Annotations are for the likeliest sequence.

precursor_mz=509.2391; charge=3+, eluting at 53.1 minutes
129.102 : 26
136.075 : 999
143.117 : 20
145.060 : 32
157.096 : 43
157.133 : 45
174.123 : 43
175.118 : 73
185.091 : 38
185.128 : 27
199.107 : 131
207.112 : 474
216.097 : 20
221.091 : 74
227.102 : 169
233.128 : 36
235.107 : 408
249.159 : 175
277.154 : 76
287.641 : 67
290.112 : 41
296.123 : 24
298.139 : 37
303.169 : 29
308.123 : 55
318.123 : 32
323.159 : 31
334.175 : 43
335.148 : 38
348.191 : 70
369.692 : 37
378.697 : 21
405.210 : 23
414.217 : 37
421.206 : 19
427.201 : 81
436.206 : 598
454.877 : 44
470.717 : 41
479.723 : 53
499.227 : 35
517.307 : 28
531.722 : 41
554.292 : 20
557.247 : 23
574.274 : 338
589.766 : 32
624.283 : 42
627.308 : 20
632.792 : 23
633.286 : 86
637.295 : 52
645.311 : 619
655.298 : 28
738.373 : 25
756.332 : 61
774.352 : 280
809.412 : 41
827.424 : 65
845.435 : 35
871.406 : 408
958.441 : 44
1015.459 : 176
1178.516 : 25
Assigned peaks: 136.075 [Y immonium], 145.060 [internal-GS], 157.096 [internal-SP-CO], 157.133 [internal-AL-CO], 175.118 [y1], 185.091 [internal-SP], 185.128 [internal-AL], 199.107 [internal-PE-CO], 207.112 [a2], 221.091 [internal-YG], 227.102 [internal-PE], 235.107 [b2], 249.159 [internal-LY-CO], 277.154 [internal-LY], 287.641 [y5 2+], 290.112 [internal-YGS-H2O], 298.139 [internal-PEA], 308.123 [internal-YGS], 318.123 [y2-NH3], 323.159 [y6 2+], 334.175 [internal-LYG], 335.148 [y2], 348.191 [b3], 405.210 [internal-ALYG], 421.206 [internal-LYGS], 427.201 [y8-H2O 2+], 436.206 [y8 2+], 470.717 [y9-H2O 2+], 479.723 [y9 2+], 499.227 [y10-H2O 2+], 557.247 [y5-NH3], 574.274 [y5], 589.766 [y11 2+], 637.295 [b6-H2O], 645.311 [y6], 774.352 [y7], 871.406 [y8], 958.441 [y9], 1015.459 [y10], 1178.516 [y11]
Rank 1: YALYGSPEAGT[-18.0106]VC[+57.0215]R, high, 85%; else anything else, very low, 15%
Formula: C67H100N18O21S
Mass error: -5.0 ppm
From protein: DUF432 domain-containing protein (NVIE_000120, A0A060HBN5)
Protein positions: 157-170
Precursor neutral mass: 1524.695 Da
Residues the ladder does not order: Y1-A2, G10-V12

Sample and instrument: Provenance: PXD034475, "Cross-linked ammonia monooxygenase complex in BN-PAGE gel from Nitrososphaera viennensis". The sample was sourced from Nitrososphaera viennensis EN76. Sample conditions: strain: EN76; material: membrane protein complex (ammonia monooxygenase band); treatment: DSSO cross-linking; medium: freshwater medium with ammonium chloride and pyruvate, continuous culture; extract: DDM membrane extract, BN-PAGE band 7. Digestion was done with trypsin. Instrument: Q Exactive HF (fragmentation by HCD).